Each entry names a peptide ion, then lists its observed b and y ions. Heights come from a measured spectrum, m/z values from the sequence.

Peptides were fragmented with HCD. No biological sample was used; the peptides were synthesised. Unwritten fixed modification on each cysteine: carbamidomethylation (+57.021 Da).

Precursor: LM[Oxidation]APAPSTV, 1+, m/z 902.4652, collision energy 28
	219.134(45) [y2]
	261.127(301) [b2]
	306.166(18) [y3]
	332.164(281) [b3]
	403.219(1000) [y4]
	429.217(89) [b4]
	474.256(76) [y5]
	500.254(592) [b5]
	571.309(986) [y6]
	597.307(44) [b6]
	642.346(532) [y7]
	684.339(83) [b7]
	785.386(67) [b8]
	789.381(19) [y8]

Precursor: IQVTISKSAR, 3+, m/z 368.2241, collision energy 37
	175.119(308) [y1]
	231.145(13) [y4^2+]
	242.150(88) [b2]
	246.156(52) [y2]
	274.661(64) [y5^2+]
	331.203(41) [y6^2+]
	333.188(279) [y3]
	341.218(19) [b3]
	381.727(46) [y7^2+]
	431.261(7) [y8^2+]
	461.283(210) [y4]
	548.315(1000) [y5]
	661.399(299) [y6]
	762.447(430) [y7]
	861.515(27) [y8]

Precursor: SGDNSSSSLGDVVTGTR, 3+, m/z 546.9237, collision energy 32
	145.061(25) [b2]
	175.119(87) [y1]
	260.088(73) [b3]
	333.188(374) [y3]
	374.131(51) [b4]
	434.236(1000) [y4]
	461.163(61) [b5]
	533.304(838) [y5]
	546.288(363) [y11^2+]
	632.373(121) [y6]
	722.259(73) [b8]
	747.400(62) [y7]
	804.421(279) [y8]
	835.343(61) [b9]
	1007.391(391) [b11]
	1106.460(88) [b12]

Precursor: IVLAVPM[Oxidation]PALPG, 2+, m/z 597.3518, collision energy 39
	173.092(1000) [y2]
	213.160(248) [b2]
	286.176(47) [y3]
	326.244(132) [b3]
	397.281(147) [b4]
	454.266(25) [y5]
	496.349(86) [b5]
	593.402(20) [b6]
	698.354(7) [y7]
	740.438(33) [b7]

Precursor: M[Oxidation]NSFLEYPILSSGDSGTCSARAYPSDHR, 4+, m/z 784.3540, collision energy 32
	175.119(195) [y1]
	262.086(98) [b2]
	312.178(1000) [y2]
	349.118(39) [b3]
	496.186(30) [b4]
	609.270(37) [b5]
	611.290(86) [y5]
	660.299(47) [y11^2+]
	710.823(22) [y12^2+]
	738.313(216) [b6]
	739.334(197) [y13^2+]
	745.347(47) [y21^3+]
	774.353(63) [y6]
	782.850(280) [y14^2+]
	840.363(125) [y15^2+]
	868.874(331) [y16^2+]
	901.376(356) [b7]
	912.390(289) [y17^2+]
	955.906(636) [y18^2+]
	1012.448(380) [y19^2+]
	1068.990(55) [y20^2+]
	1111.513(118) [b9]
	1117.516(78) [y21^2+]

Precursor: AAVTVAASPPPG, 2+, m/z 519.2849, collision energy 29
	143.081(68) [b2]
	173.092(224) [y2]
	242.150(85) [b3]
	270.145(342) [y3]
	343.198(121) [b4]
	367.198(1000) [y4]
	442.266(59) [b5]
	454.230(144) [y5]
	513.303(48) [b6]
	584.340(25) [b7]
	596.304(42) [y7]
	671.372(37) [b8]
	695.372(29) [y8]
	796.420(19) [y9]
	865.478(22) [b10]

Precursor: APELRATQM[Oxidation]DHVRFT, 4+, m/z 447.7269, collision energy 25
	120.066(4) [y1]
	169.097(35) [b2]
	267.134(3) [y2]
	284.166(4) [b5^2+]
	298.140(6) [b3]
	330.185(26) [y5^2+]
	384.182(2) [y9^3+]
	387.698(4) [y6^2+]
	422.868(3) [b11^3+]
	423.235(14) [y3]
	434.238(2) [b8^2+]
	459.895(8) [y11^3+]
	461.216(8) [y7^2+]
	497.589(110) [y12^3+]
	507.925(1) [b13^3+]
	522.303(25) [y4]
	525.245(4) [y8^2+]
	540.603(447) [y13^3+]
	572.954(1000) [y14^3+]
	575.769(3) [y9^2+]
	611.288(4) [y10^2+]
	659.362(7) [y5]
	689.338(2) [y11^2+]
	745.880(6) [y12^2+]
	774.389(4) [y6]
	810.402(3) [y13^2+]
	921.425(1) [y7]

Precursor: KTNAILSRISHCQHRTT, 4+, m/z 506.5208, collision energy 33
	120.066(658) [y1]
	221.113(35) [y2]
	230.150(44) [b2]
	257.640(34) [y4^2+]
	344.193(28) [b3]
	377.214(101) [y3]
	401.685(387) [y6^2+]
	407.907(31) [b11^3+]
	461.250(55) [b12^3+]
	470.214(89) [y7^2+]
	499.256(166) [y12^3+]
	503.937(43) [b13^3+]
	513.730(46) [y8^2+]
	514.273(336) [y4]
	528.314(46) [b5]
	536.951(128) [y13^3+]
	542.827(46) [b10^2+]
	560.630(196) [y14^3+]
	570.272(50) [y9^2+]
	598.644(502) [y15^3+]
	611.357(149) [b11^2+]
	632.327(1000) [y16^3+]
	642.332(233) [y5]
	648.323(51) [y10^2+]
	691.839(351) [y11^2+]
	748.381(862) [y12^2+]
	804.923(454) [y13^2+]
	840.442(415) [y14^2+]
	897.463(75) [y15^2+]